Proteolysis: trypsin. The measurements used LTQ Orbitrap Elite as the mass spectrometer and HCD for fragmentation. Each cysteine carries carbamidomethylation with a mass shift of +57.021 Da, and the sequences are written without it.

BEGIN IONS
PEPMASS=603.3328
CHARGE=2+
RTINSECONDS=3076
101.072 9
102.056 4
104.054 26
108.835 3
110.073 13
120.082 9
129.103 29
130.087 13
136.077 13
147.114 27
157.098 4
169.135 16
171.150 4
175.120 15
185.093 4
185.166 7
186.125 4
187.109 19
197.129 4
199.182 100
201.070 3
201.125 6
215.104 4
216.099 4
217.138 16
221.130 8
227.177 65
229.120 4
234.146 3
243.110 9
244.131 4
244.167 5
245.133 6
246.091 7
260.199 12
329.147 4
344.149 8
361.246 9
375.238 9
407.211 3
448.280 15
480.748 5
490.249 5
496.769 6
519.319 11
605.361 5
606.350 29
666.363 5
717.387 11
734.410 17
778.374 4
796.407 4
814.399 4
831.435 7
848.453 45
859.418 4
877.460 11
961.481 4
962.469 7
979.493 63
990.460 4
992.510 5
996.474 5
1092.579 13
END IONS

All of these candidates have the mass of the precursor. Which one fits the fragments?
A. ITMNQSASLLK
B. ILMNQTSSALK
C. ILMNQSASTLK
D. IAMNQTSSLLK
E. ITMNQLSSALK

Answer: C
The matched b and y ions number 3 for A, 9 for B, 12 for C, 3 for D and 3 for E.

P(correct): 0.99
Labelled peaks:
101.072  Q immonium
104.054  M immonium
129.103  y1-H2O
130.087  y1-NH3
147.114  y1
199.182  a2
216.099  internal QS
217.138  internal LM-CO
227.177  b2
243.110  internal NQ
245.133  internal LM
246.091  internal MN
260.199  y2
361.246  y3
448.280  y4
490.249  y9++
519.319  y5
606.350  y6
717.387  y7-NH3
734.410  y7
848.453  y8
961.481  y9-H2O
962.469  y9-NH3
979.493  y9
1092.579  y10